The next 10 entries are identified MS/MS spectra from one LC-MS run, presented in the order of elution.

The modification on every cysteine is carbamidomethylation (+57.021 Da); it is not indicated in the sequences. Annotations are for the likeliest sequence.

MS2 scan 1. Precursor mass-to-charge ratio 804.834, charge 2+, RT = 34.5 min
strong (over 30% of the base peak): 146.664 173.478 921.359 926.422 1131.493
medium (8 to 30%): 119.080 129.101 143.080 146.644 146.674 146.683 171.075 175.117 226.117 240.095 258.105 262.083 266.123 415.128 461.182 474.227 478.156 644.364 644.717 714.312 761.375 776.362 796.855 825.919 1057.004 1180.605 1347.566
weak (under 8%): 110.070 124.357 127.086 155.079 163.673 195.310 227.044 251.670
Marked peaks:
| m/z | ion |
|---|---|
| 175.117 | y1 |
| 921.359 | y8 |
| 461.182 | y8++ |
| 1131.493 | y10 |
| 1347.566 | y12 |
| 262.083 | b2 |
| 478.156 | b4 |
Rank 1: TCSEPIPQCGGSCR
Assignment confidence: high, 90%
Other possibilities: nothing close
Mods: only the fixed ones; Theoretical neutral mass: 1607.6490 Da; Share of listed intensity explained: 34%; Protein match: Properdin (H4Q32_007345, A0ABQ8MFP8)

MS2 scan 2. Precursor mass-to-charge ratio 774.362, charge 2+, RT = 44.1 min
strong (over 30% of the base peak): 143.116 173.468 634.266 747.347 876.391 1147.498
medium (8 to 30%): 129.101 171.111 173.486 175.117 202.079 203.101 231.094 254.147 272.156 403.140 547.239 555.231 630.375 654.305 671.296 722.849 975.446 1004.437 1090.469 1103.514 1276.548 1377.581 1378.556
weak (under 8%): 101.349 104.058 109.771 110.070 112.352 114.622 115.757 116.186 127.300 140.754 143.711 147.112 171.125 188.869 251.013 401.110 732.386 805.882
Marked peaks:
| m/z | ion |
|---|---|
| 175.117 | y1 |
| 547.239 | y4 |
| 634.266 | y5 |
| 747.347 | y6 |
| 876.391 | y7 |
| 1147.498 | y10 |
| 1276.548 | y11 |
| 1377.581 | y12 |
| 171.111 | b2 |
| 272.156 | b3 |
| 254.147 | b3-H2O |
| 555.231 | b6-H2O |
| 654.305 | b7-H2O |
| 143.116 | a2 |
| 403.140 | internal TEGD |
Rank 1: AVTEGDVELSNEER
Assignment confidence: high, 90%
Other possibilities: nothing close
Mods: none; Theoretical neutral mass: 1546.7111 Da; Share of listed intensity explained: 47%

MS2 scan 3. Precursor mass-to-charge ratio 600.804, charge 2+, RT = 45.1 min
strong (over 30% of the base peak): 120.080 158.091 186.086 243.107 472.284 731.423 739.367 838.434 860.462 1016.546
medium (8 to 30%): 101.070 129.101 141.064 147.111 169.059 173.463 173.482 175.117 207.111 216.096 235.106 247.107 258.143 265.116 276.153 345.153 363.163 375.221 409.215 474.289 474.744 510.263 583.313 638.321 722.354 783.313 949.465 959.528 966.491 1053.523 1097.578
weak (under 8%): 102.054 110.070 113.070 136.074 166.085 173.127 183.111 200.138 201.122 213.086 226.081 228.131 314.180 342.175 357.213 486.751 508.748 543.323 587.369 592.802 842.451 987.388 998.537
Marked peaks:
| m/z | ion |
|---|---|
| 175.117 | y1 |
| 409.215 | y3 |
| 510.263 | y4 |
| 638.321 | y5 |
| 739.367 | y6 |
| 838.434 | y7 |
| 966.491 | y8 |
| 1053.523 | y9 |
| 235.106 | b2 |
| 363.163 | b3 |
| 158.091 | y1-NH3 |
| 949.465 | y8-NH3 |
| 474.744 | y8-H2O++ |
| 345.153 | b3-H2O |
| 207.111 | a2 |
| 173.127 | internal VT-CO |
| 183.111 | internal VT-H2O |
| 200.138 | internal QV-CO |
| 201.122 | internal VT |
| 216.096 | internal SQ |
| 228.131 | internal QV |
| 101.070 | imm(Q) |
| 120.080 | imm(F) |
Rank 1: FSQVTQTSFR
Assignment confidence: very high, 99%
Other possibilities: nothing close
Mods: none; Theoretical neutral mass: 1199.5935 Da; Share of listed intensity explained: 48%; Protein match: Collagen alpha-1(XII) chain (ROHU_008913, A0A498M2L1)
Likely interfering peptide: NAGVEGSLVVEK, charge 2, m/z 601.33; its peaks: y1 147.111, b2 186.086, b3 243.107, y2 276.153, b4 342.175, y3 375.221, y4 474.289, y5 587.369, y7 731.423, y8 860.462, y9 959.528, y10 1016.546

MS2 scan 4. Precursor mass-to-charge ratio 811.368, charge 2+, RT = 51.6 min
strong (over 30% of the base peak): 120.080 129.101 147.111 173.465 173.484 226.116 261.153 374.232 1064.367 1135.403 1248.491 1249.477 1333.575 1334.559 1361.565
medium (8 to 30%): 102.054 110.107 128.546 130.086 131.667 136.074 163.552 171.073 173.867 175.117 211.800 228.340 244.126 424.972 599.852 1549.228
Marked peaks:
| m/z | ion |
|---|---|
| 147.111 | y1 |
| 261.153 | y2 |
| 374.232 | y3 |
| 1064.367 | b8 |
| 1135.403 | b9 |
| 1248.491 | b10 |
| 1361.565 | b11 |
| 129.101 | y1-H2O |
| 130.086 | y1-NH3 |
| 244.126 | y2-NH3 |
| 1333.575 | a11 |
| 102.054 | imm(E) |
| 136.074 | imm(Y) |
Rank 1: (-17.03)-QNYDRDCEALINK
Assignment confidence: high, 90%
Other possibilities: nothing close
Mods: cyclisation to pyroglutamate on the N-terminus; Theoretical neutral mass: 1620.7202 Da; Share of listed intensity explained: 54%

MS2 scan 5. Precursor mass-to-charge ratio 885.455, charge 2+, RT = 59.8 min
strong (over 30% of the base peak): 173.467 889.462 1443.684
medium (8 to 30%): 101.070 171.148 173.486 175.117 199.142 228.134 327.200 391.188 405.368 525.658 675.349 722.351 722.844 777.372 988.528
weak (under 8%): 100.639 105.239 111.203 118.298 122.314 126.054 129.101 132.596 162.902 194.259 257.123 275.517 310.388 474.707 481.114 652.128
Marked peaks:
| m/z | ion |
|---|---|
| 175.117 | y1 |
| 391.188 | y3 |
| 889.462 | y8 |
| 988.528 | y9 |
| 1443.684 | y13 |
| 722.351 | y13++ |
| 199.142 | b2 |
| 327.200 | b3 |
| 777.372 | y14-H2O++ |
| 171.148 | a2 |
| 101.070 | imm(Q) |
Rank 1: VVQPNEDVTLNGIESR
Assignment confidence: high, 90%
Other possibilities: nothing close
Mods: none; Theoretical neutral mass: 1768.8955 Da; Share of listed intensity explained: 44%

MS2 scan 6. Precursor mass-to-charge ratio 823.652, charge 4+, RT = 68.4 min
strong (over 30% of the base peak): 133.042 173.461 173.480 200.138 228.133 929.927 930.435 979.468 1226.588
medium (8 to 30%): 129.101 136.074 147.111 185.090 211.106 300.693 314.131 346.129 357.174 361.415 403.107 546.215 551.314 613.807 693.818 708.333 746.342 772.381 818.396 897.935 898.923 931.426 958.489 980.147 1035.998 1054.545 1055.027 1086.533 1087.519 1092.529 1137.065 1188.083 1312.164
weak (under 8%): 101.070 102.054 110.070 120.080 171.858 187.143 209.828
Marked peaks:
| m/z | ion |
|---|---|
| 772.381 | y7 |
| 1086.533 | y10 |
| 929.927 | y16++ |
| 979.468 | y17++ |
| 1035.998 | y18++ |
| 228.133 | b2 |
| 357.174 | b3 |
| 211.106 | b2-NH3 |
| 200.138 | a2 |
| 314.131 | internal PDT |
| 102.054 | imm(E) |
| 110.070 | imm(H) |
| 136.074 | imm(Y) |
| 930.435 | y16++ isotope |
Rank 1: NLEPDTSYTVTLVPVYHEM(+15.99)EGKPLSENGR
Assignment confidence: high, 90%
Other possibilities: nothing close
Mods: oxidation on M19; Theoretical neutral mass: 3290.5765 Da; Share of listed intensity explained: 35%

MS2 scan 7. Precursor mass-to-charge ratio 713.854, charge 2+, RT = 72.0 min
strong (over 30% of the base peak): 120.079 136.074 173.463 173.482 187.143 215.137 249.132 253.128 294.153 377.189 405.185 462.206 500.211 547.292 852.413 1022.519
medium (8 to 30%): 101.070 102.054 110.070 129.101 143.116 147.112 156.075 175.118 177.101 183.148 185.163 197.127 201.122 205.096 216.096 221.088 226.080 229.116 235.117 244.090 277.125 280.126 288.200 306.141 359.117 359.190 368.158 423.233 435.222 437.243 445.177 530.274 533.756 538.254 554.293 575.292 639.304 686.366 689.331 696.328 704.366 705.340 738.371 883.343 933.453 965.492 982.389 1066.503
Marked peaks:
| m/z | ion |
|---|---|
| 147.112 | y1 |
| 738.371 | y7 |
| 852.413 | y8 |
| 965.492 | y9 |
| 215.137 | b2 |
| 462.206 | b4 |
| 575.292 | b5 |
| 689.331 | b6 |
| 129.101 | y1-H2O |
| 197.127 | b2-H2O |
| 187.143 | a2 |
| 705.340 | precursor-NH3++ |
Rank 1: TLSCLNGSKSMTK
Assignment confidence: high, 90%
Other possibilities: nothing close
Mods: only the fixed ones; Theoretical neutral mass: 1425.6956 Da; Share of listed intensity explained: 24%; Protein match: Zinc finger BED domain-containing 1-like protein (ROHU_007968, A0A498MDG9)

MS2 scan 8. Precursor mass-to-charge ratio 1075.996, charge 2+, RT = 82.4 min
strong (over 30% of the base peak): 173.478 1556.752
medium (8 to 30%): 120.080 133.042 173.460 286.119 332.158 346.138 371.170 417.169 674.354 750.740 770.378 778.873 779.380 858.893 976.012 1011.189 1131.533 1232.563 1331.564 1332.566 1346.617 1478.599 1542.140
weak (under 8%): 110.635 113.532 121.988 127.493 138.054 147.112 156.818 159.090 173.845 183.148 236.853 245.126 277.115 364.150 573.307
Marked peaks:
| m/z | ion |
|---|---|
| 147.112 | y1 |
| 674.354 | y5 |
| 1131.533 | y9 |
| 1346.617 | y11 |
| 1556.752 | y13 |
| 778.873 | y13++ |
| 858.893 | y14++ |
| 277.115 | b2 |
| 364.150 | b3 |
| 346.138 | b3-H2O |
| 417.169 | b4-H2O |
| 371.170 | internal CPL |
| 120.080 | imm(F) |
| 133.042 | imm(C(cam)) |
| 159.090 | imm(W) |
| 779.380 | y13++ isotope |
Rank 1: EFSACPLNTNEDVNNWLK
Assignment confidence: high, 90%
Other possibilities: nothing close
Mods: only the fixed ones; Theoretical neutral mass: 2149.9739 Da; Share of listed intensity explained: 40%

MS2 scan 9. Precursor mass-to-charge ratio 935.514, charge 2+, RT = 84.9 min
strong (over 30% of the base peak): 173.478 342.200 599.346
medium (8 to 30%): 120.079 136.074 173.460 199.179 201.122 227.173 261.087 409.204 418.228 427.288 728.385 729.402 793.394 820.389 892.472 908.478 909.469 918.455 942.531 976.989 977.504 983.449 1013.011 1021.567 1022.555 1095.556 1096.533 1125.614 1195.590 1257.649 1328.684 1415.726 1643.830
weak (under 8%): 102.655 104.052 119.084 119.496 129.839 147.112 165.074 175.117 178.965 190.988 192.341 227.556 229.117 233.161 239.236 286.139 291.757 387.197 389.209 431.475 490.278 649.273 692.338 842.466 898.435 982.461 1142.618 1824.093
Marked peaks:
| m/z | ion |
|---|---|
| 147.112 | y1 |
| 389.209 | y3 |
| 599.346 | y5 |
| 942.531 | y8 |
| 1257.649 | y11 |
| 1328.684 | y12 |
| 1415.726 | y13 |
| 1643.830 | y15 |
| 227.173 | b2 |
| 342.200 | b3 |
| 728.385 | b7 |
| 1142.618 | b11 |
| 1125.614 | y10-NH3 |
| 199.179 | a2 |
Rank 1: IIDISADSLTIEPLNQK
Assignment confidence: very high, 99%
Other possibilities: nothing close
Mods: none; Theoretical neutral mass: 1869.0095 Da; Share of listed intensity explained: 34%; Protein match: Unconventional myosin-VI-like isoform X1 (ROHU_026108, A0A498MBZ1)

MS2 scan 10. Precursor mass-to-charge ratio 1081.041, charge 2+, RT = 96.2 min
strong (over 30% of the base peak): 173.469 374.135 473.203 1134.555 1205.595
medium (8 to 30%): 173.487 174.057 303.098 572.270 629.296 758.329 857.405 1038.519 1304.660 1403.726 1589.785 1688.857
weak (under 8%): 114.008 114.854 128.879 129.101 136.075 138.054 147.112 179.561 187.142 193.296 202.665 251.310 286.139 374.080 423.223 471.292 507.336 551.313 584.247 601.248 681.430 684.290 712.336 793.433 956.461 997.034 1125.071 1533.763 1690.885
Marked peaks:
| m/z | ion |
|---|---|
| 147.112 | y1 |
| 423.223 | y3 |
| 551.313 | y4 |
| 793.433 | y6 |
| 1134.555 | y9 |
| 1205.595 | y10 |
| 1304.660 | y11 |
| 1403.726 | y12 |
| 1589.785 | y14 |
| 1688.857 | y15 |
| 174.057 | b1 |
| 303.098 | b2 |
| 374.135 | b3 |
| 473.203 | b4 |
| 572.270 | b5 |
| 629.296 | b6 |
| 758.329 | b7 |
| 857.405 | b8 |
| 956.461 | b9 |
| 129.101 | y1-H2O |
| 286.139 | internal VGE |
| 584.247 | internal PEDLE |
Rank 1: (+42.01)-MEAVVGEVVAPEDLEKFEK
Assignment confidence: very high, 99%
Other possibilities: nothing close
Mods: acetylation on the N-terminus; Theoretical neutral mass: 2160.0660 Da; Share of listed intensity explained: 75%

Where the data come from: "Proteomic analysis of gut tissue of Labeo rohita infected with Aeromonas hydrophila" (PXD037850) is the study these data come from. The analysed material came from Labeo rohita. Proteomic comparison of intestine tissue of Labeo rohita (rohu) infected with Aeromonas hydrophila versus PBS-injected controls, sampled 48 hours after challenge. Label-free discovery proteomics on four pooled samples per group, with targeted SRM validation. Conditions of this sample: material: intestine tissue; treatment: vehicle (PBS injection); time: 48 hours post infection. The peptides come from proteins digested with trypsin. Acquired on Orbitrap Fusion with HCD.